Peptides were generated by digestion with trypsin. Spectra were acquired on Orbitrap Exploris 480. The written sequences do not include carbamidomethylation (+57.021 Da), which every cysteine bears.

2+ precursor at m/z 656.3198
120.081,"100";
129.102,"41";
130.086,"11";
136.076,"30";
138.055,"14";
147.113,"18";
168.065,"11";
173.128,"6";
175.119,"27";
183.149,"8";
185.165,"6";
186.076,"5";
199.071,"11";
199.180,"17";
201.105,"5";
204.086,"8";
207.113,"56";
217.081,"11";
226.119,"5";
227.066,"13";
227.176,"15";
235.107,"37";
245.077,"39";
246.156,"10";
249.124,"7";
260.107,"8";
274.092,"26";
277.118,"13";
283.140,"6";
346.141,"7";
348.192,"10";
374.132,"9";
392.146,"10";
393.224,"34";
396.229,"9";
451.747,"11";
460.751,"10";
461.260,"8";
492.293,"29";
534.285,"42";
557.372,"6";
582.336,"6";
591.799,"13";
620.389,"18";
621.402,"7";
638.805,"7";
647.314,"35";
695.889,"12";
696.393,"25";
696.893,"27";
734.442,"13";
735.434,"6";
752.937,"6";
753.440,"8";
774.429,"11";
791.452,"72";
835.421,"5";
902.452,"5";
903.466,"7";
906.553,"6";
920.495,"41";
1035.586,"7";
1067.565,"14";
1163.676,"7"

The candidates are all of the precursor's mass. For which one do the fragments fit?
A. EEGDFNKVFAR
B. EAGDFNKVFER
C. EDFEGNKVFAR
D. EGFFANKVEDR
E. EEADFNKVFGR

(C)
b and y ions matched: 7 for A, 2 for B, 14 for C, 2 for D and 2 for E.

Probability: 99%
Peak labels: {"175.119": "y1", "246.156": "y2", "393.224": "y3", "492.293": "y4", "620.389": "y5", "791.452": "y7", "396.229": "y7(2+)", "920.495": "y8", "460.751": "y8(2+)", "1067.565": "y9", "534.285": "y9(2+)", "591.799": "y10(2+)", "245.077": "b2", "392.146": "b3", "774.429": "y7-NH3", "903.466": "y8-NH3", "451.747": "y8-H2O(2+)", "227.066": "b2-H2O", "374.132": "b3-H2O", "217.081": "a2", "647.314": "parent-H2O(2+)", "249.124": "internal FE-CO", "277.118": "internal FE", "120.081": "F immonium"}